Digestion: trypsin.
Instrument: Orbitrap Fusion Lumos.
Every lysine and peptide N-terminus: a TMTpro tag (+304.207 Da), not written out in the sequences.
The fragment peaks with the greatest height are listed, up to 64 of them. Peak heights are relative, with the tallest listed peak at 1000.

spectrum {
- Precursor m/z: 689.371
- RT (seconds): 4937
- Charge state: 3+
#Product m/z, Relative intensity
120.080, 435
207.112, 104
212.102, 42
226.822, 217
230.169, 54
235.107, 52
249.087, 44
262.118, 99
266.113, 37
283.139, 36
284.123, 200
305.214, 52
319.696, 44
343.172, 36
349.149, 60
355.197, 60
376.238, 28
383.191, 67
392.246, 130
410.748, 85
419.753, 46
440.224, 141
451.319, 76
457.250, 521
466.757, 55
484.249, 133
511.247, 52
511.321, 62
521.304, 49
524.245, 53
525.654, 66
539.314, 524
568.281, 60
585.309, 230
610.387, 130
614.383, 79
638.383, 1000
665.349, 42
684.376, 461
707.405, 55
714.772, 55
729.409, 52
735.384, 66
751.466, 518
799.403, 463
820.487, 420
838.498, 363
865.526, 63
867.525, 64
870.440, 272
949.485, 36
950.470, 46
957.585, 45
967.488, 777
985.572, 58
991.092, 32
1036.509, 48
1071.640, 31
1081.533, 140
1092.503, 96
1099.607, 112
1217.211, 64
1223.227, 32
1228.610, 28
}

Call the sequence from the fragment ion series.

The precursor appears at m/z 689.371 with charge 3+; its neutral mass is 2065.091 Da.

y ladder from the C-terminus, baseline water + proton = 19.018:
y(n) 457.250: +438.232 = a gap (residues unknown)
y(n) 585.309: +128.059 = Q
y(n) 684.376: +99.067 = V
y(n) 799.403: +115.027 = D
y(n) 870.440: +71.037 = A
y(n) 967.488: +97.048 = P
y(n) 1081.533: +114.045 = N
y(n) 1228.610: +147.077 = F
From the final y ion to the whole peptide (MH+): 837.49 = a gap (residues unknown)

b ladder, read from the N-terminal end, beginning with a proton (1.007):
b1 392.246: +391.239 = S with the terminal +304.21
b2 539.314: +147.068 = F
b3 638.383: +99.069 = V
b4 751.466: +113.083 = L/I
b5 838.498: +87.032 = S
b6 985.572: +147.074 = F
b7 1099.607: +114.035 = N

Putting the steps together: SFVLSFNPADVQ<438.232>. This is not a full sequence. I and L are not distinguished.

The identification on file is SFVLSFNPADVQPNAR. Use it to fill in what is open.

PNAR weighs 438.234, for the gap of 438.232.
Peptide mass: 2065.092 Da (calculated).

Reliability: very high
Assignments:
120.080,F immonium
207.112,SF-28 internal
212.102,NP internal
235.107,SF internal
262.118,FN internal
283.139,NPA internal
284.123,PAD internal
305.214,tag ion
343.172,y3-17
349.149,SFN internal
383.191,PADV internal
392.246,b1
440.224,y4-17
457.250,y4
484.249,y9(2+)
511.247,PADVQ internal
511.321,a2
521.304,b2-18
539.314,b2
568.281,y5-17
585.309,y5
610.387,a3
638.383,b3
684.376,y6
751.466,b4
799.403,y7
820.487,b5-18
838.498,b5
870.440,y8
949.485,y9-18
950.470,y9-17
967.488,y9
985.572,b6
1081.533,y10
1099.607,b7
1228.610,y11